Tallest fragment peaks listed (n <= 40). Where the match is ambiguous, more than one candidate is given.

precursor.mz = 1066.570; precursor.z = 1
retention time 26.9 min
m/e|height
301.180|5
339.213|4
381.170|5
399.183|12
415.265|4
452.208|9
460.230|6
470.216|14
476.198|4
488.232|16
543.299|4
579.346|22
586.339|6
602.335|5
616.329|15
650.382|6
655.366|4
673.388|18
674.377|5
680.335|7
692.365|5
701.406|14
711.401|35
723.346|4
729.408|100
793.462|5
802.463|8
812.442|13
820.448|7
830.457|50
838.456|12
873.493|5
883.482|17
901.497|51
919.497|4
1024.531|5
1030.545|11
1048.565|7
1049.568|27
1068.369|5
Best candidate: EVSTAKLTAF (confidence 99%)
Modifications: none
Monoisotopic mass: 1065.5706 Da
Share of listed intensity explained: 72%
Bond coverage: 7 of 9
Source protein: Bridge-like lipid transfer protein family member 2 (BLTP2, Q14667)
Protein positions: 734-743
Peak assignments: 301.180 is int. TAK | 460.230 is a5 | 470.216 is b5-H2O | 488.232 is b5 | 579.346 is y5 | 616.329 is b6 | 650.382 is y6 | 701.406 is a7 | 711.401 is b7-H2O | 729.408 is b7 | 802.463 is a8 | 812.442 is b8-H2O | 820.448 is y8-H2O | 830.457 is b8 | 838.456 is y8 | 873.493 is a9 | 883.482 is b9-H2O | 901.497 is b9 | 1048.565 is parent-H2O

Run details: Organism: Homo sapiens. Sample details: material: pleural effusion cells; clinical group: epithelioid malignant pleural mesothelioma; extract: HLA class I peptides (W6/32 immunoprecipitation). The peptides were measured without protease digestion. The mass spectrometer used for acquisition was Bruker Daltonics timsTOF series.